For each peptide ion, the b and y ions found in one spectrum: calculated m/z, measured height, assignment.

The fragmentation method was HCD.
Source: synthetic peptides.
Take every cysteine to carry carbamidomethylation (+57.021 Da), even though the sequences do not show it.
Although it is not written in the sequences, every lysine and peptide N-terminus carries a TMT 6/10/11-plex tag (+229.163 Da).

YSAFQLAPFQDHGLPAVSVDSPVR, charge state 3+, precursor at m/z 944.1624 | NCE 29
1) (175.119 6.0) (y1)
2) (371.240 3.0) (y3)
3) (393.234 6.0) (b1)
4) (458.272 43.0) (y4)
5) (480.266 4.0) (b2)
6) (551.303 9.0) (b3)
7) (573.299 3.0) (y5)
8) (667.365 9.0) (y13++)
9) (672.367 1.0) (y6)
10) (698.371 11.0) (b4)
11) (724.878 1.0) (y14++)
12) (759.400 10.0) (y7)
13) (788.908 2.0) (y15++)
14) (817.912 12.0) (b12++)
15) (826.430 28.0) (b5)
16) (846.423 41.0) (b13++)
17) (858.468 5.0) (y8)
18) (902.965 40.0) (b14++)
19) (910.968 25.0) (y17++)
20) (929.505 4.0) (y9)
21) (939.514 30.0) (b6)
22) (946.487 5.0) (y18++)
23) (951.491 1.0) (b15++)
24) (987.010 4.0) (b16++)
25) (1003.029 1.0) (y19++)
26) (1010.551 69.0) (b7)
27) (1026.558 100.0) (y10)
28) (1036.544 5.0) (b17++)
29) (1080.060 2.0) (b18++)
30) (1139.642 12.0) (y11)
31) (1187.107 11.0) (b20++)
32) (1196.663 34.0) (y12)
33) (1219.627 3.0) (y23++)
34) (1254.672 6.0) (b9)
35) (1328.684 2.0) (b23++)
36) (1333.722 14.0) (y13)
37) (1382.731 3.0) (b10)
38) (1448.749 9.0) (y14)
39) (1497.758 12.0) (b11)
40) (1576.808 2.0) (y15)
41) (1723.876 1.0) (y16)
42) (1804.922 1.0) (b14)
43) (1820.929 6.0) (y17)

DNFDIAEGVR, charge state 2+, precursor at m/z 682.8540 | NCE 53
1) (175.119 76.0) (y1)
2) (274.187 5.0) (y2)
3) (331.209 35.0) (y3)
4) (345.197 45.0) (b1)
5) (459.240 40.0) (b2)
6) (460.251 8.0) (y4)
7) (531.289 6.0) (y5)
8) (606.308 17.0) (b3)
9) (644.373 15.0) (y6)
10) (721.335 100.0) (b4)
11) (834.419 8.0) (b5)
12) (905.457 3.0) (b6)

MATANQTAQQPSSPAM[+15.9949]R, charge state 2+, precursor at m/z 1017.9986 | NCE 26
1) (175.119 11.0) (y1)
2) (361.211 24.0) (b1)
3) (432.248 21.0) (b2)
4) (490.244 22.0) (y4)
5) (533.295 17.0) (b3)
6) (577.276 6.0) (y5)
7) (604.333 18.0) (b4)
8) (718.376 9.0) (b5)
9) (761.361 61.0) (y7)
10) (846.434 14.0) (b6)
11) (889.420 15.0) (y8)
12) (947.482 16.0) (b7)
13) (1017.478 100.0) (y9)
14) (1088.515 10.0) (y10)
15) (1146.578 17.0) (b9)
16) (1189.563 7.0) (y11)
17) (1274.636 34.0) (b10)
18) (1317.622 3.0) (y12)
19) (1431.665 5.0) (y13)
20) (1458.721 2.0) (b12)
21) (1502.702 3.0) (y14)
22) (1545.753 6.0) (b13)
23) (1603.749 4.0) (y15)

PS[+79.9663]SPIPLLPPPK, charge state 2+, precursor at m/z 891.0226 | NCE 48
1) (327.223 5.0) (b1)
2) (376.276 100.0) (y1)
3) (473.328 80.0) (y2)
4) (494.221 3.0) (b2)
5) (570.381 67.0) (y3)
6) (581.253 5.0) (b3)
7) (667.434 27.0) (y4)
8) (791.390 13.0) (b5)
9) (1001.527 1.0) (b7)

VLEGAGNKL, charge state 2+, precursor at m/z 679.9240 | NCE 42
1) (329.239 100.0) (b1)
2) (442.323 35.0) (b2)
3) (489.360 15.0) (y2)
4) (571.365 30.0) (b3)
5) (603.403 8.0) (y3)
6) (614.377 4.0) (b8++)
7) (628.387 17.0) (b4)
8) (660.424 18.0) (y4)
9) (699.424 11.0) (b5)
10) (731.461 7.0) (y5)
11) (756.445 6.0) (b6)
12) (788.483 25.0) (y6)
13) (870.488 8.0) (b7)
14) (917.525 15.0) (y7)
15) (1030.609 18.0) (y8)

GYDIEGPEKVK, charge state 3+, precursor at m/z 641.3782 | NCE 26
1) (287.192 6.0) (b1)
2) (376.276 23.0) (y1)
3) (416.805 37.0) (y3++)
4) (450.255 7.0) (b2)
5) (475.344 12.0) (y2)
6) (529.852 16.0) (y5++)
7) (558.363 98.0) (y6++)
8) (565.282 70.0) (b3)
9) (622.884 16.0) (y7++)
10) (678.366 12.0) (b4)
11) (679.426 100.0) (y8++)
12) (724.395 17.0) (b9++)
13) (736.940 12.0) (y9++)
14) (773.930 19.0) (b10++)
15) (807.409 50.0) (b5)
16) (818.472 8.0) (y10++)
17) (864.430 9.0) (b6)
18) (1090.525 12.0) (b8)

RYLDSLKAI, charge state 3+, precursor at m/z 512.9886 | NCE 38
1) (132.102 5.0) (y1)
2) (193.639 6.0) (b1++)
3) (203.139 7.0) (y2)
4) (275.171 3.0) (b2++)
5) (331.713 3.0) (b3++)
6) (386.271 5.0) (b1)
7) (389.226 100.0) (b4++)
8) (432.742 9.0) (b5++)
9) (489.285 6.0) (b6++)
10) (560.397 21.0) (y3)
11) (576.347 1.0) (y8++)
12) (662.419 1.0) (b3)
13) (667.913 7.0) (b7++)
14) (703.432 2.0) (b8++)
15) (760.513 22.0) (y5)
16) (777.446 5.0) (b4)
17) (864.478 2.0) (b5)
18) (875.540 2.0) (y6)
19) (977.562 3.0) (b6)

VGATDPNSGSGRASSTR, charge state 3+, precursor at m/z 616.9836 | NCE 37
1) (175.119 5.0) (y1)
2) (329.239 4.0) (b1)
3) (386.260 2.0) (b2)
4) (450.231 1.0) (y4)
5) (457.297 3.0) (b3)
6) (483.242 1.0) (y10++)
7) (521.268 3.0) (y5)
8) (558.345 2.0) (b4)
9) (588.789 100.0) (y12++)
10) (673.372 46.0) (b5)
11) (760.856 5.0) (y16++)
12) (837.916 2.0) (b16++)

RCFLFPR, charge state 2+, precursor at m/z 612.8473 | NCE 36
1) (175.119 100.0) (y1)
2) (272.172 55.2) (y2)
3) (386.271 28.7) (b1)
4) (403.731 46.0) (b4++)
5) (419.240 14.9) (y3)
6) (477.265 21.8) (b5++)
7) (532.324 13.8) (y4)
8) (546.302 3.4) (b2)